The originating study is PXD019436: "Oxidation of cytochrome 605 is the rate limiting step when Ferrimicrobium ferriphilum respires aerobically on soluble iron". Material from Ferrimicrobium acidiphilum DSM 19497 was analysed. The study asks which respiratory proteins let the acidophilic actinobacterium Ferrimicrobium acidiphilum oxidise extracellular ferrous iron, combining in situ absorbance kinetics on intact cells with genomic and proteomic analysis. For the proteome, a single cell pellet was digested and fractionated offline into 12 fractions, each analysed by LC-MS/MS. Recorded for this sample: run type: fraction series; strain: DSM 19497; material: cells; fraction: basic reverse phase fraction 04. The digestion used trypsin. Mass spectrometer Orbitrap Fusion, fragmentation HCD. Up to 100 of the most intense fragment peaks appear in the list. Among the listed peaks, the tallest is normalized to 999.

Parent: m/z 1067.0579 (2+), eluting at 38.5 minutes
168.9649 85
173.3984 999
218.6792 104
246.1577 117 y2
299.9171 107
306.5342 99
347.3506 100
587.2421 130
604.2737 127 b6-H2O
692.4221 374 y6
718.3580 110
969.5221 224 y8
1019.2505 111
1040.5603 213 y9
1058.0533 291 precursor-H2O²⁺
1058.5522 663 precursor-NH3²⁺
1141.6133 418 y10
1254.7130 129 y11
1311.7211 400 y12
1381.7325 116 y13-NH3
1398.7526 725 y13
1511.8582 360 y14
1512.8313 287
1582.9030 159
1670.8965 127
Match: QTFSSALSGLTANYPHLVAR (90%)
Modified residues: none | Chemical formula: C95H149N27O29 | Measured neutral mass: 2132.101 Da | Order not fixed by the main ion series: Q1-A6, N13-Y14, P15-V18, A19-R20